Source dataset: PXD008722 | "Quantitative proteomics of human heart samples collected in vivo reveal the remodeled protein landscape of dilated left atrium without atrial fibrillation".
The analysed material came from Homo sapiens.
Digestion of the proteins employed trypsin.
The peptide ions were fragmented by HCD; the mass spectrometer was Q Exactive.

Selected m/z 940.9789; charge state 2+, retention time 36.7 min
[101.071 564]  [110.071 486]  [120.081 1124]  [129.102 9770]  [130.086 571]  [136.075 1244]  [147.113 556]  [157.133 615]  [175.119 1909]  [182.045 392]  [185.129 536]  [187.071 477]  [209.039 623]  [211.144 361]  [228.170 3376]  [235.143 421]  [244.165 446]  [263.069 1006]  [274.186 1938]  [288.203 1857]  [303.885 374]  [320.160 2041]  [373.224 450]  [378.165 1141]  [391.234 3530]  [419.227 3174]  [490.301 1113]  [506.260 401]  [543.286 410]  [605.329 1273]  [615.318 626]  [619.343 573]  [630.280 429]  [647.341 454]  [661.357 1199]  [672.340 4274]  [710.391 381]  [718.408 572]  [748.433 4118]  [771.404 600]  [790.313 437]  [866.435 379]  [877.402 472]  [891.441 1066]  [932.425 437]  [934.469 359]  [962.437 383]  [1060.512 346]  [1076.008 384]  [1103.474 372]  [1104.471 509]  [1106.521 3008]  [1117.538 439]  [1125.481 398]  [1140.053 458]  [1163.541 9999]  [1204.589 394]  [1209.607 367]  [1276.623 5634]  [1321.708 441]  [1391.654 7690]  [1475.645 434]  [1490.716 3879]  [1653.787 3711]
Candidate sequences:
1) VKYVDLGGS(fo)YVGPTQNR 0.85
Elemental formula: C83H129N23O27 | Intensity explained: 61% | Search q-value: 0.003 | Protein: Amine oxidase [flavin-containing] B (MAOB, P27338) | Location: 51-67 | Organism: Homo sapiens | Measured neutral mass: 1879.943 Da
Ion assignments:
- 101.071: imm Q
- 136.075: imm Y
- 175.119: y1
- 211.144: b2-NH3
- 228.170: b2
- 320.160: YVG internal
- 373.224: b3-H2O
- 378.165: YVD internal
- 391.234: b3
- 490.301: b4
- 506.260: KYVD internal
- 605.329: b5
- 615.318: y5
- 672.340: y6
- 718.408: b6
- 771.404: y7
- 891.441: y16++
- 934.469: y8
- 1106.521: y10
- 1163.541: y11
- 1209.607: b11
- 1276.623: y12
- 1391.654: y13
- 1490.716: y14
- 1653.787: y15